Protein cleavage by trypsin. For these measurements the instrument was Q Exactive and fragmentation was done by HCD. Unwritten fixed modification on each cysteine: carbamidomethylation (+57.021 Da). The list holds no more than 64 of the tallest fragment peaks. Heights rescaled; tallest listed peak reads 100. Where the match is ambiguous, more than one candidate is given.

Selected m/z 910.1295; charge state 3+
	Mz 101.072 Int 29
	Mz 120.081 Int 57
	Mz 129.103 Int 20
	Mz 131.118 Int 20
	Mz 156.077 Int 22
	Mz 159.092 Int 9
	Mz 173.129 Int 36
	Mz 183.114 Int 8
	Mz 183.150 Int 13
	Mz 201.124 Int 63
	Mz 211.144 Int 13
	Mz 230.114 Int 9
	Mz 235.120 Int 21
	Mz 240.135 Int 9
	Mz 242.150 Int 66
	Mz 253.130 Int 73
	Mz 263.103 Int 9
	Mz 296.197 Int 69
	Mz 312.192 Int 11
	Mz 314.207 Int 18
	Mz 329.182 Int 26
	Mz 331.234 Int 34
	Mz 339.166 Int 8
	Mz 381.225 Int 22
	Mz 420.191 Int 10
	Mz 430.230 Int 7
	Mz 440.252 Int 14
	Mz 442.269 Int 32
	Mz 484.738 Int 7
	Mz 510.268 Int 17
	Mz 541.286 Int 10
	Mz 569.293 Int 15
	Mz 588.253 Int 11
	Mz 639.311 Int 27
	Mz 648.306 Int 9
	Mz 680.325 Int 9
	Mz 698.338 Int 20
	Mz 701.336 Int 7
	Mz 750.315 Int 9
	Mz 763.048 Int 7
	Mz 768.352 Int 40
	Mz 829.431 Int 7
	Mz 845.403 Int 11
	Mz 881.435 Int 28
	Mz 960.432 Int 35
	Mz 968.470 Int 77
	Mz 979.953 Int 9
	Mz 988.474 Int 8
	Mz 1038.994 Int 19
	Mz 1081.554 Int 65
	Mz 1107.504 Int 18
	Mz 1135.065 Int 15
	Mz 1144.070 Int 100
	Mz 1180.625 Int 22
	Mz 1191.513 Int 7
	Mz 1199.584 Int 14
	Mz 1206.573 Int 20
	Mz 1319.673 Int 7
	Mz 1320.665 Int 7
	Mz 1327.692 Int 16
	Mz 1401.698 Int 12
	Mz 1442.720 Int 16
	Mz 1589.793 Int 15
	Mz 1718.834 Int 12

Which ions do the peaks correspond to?
156.077 (y1), 253.130 (y2), 381.225 (y3), 510.268 (y4), 639.311 (y5), 768.352 (y6), 881.435 (y7), 968.470 (y8), 484.738 (y8 2+), 1081.554 (y9), 541.286 (y9 2+), 1180.625 (y10), 1327.692 (y11), 1442.720 (y12), 1589.793 (y13), 1718.834 (y14), 988.474 (y16 2+), 1038.994 (y17 2+), 1144.070 (y19 2+), 201.124 (b2), 314.207 (b3), 442.269 (b4), 1401.698 (b12), 235.120 (y2-H2O), 979.953 (y16-NH3 2+), 1135.065 (y19-H2O 2+), 1199.584 (y20-NH3 2+), 183.114 (b2-H2O), 296.197 (b3-H2O), 173.129 (a2), 183.150 (int(PL-CO)), 211.144 (int(PL)), 230.114 (int(TQ)), 242.150 (int(IQ)), 263.103 (int(FD)), 312.192 (int(PLT)), 329.182 (int(SIQ)), 440.252 (int(QPLT)), 569.293 (int(PLTQE)), 698.338 (int(PLTQEE)), 101.072 (Q immonium), 120.081 (F immonium)

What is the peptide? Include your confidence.
LSIQPLTQEEFDFVLSLEEEKPH, probability 99%

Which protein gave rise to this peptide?
Thymocyte nuclear protein 1 (THYN1, Q90679, Gallus gallus), residues 220 to 242.

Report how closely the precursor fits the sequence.
The error is +0.9 ppm, given a calculated m/z of 910.1287.

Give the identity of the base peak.
m/z 1144.070 is y19 2+: the last 19 residues (PLTQEEFDFVLSLEEEKPH), charge 2+.